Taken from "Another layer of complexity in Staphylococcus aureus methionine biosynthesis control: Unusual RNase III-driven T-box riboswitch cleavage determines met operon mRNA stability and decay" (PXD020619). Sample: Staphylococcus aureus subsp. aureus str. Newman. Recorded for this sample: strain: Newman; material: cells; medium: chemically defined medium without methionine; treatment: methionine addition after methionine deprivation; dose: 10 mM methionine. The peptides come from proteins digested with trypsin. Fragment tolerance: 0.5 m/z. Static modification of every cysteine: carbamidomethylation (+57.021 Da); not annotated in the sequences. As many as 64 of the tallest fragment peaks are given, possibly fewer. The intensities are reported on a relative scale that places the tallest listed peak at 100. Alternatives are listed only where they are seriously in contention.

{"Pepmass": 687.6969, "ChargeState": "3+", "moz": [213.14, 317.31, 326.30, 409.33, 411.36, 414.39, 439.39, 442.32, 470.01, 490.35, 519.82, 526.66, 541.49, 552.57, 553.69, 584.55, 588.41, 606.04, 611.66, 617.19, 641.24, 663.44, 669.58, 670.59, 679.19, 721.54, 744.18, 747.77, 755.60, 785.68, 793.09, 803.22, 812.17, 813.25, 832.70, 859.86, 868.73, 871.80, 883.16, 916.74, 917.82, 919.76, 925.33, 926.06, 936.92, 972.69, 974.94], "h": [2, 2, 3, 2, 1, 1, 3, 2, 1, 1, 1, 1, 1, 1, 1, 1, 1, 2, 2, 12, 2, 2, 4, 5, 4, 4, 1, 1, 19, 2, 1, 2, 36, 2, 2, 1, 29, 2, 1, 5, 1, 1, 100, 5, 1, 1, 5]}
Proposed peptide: IVLLLNDNNNKFWDNTK
Assignment confidence: firm
Modified residues: none | Theoretical neutral mass: 2060.0691 Da | Error: -0.1 ppm | Intensity explained: 75% | Backbone bonds with an ion: 5 of 16 | Measured neutral mass: 2060.069 Da
Peak assignments: 925.33 y15++, 812.17 y13++, 868.73 y14++, 755.60 y12++, 617.19 y15+++, 974.94 y16++, 326.30 b3, 439.39 b4, 213.14 b2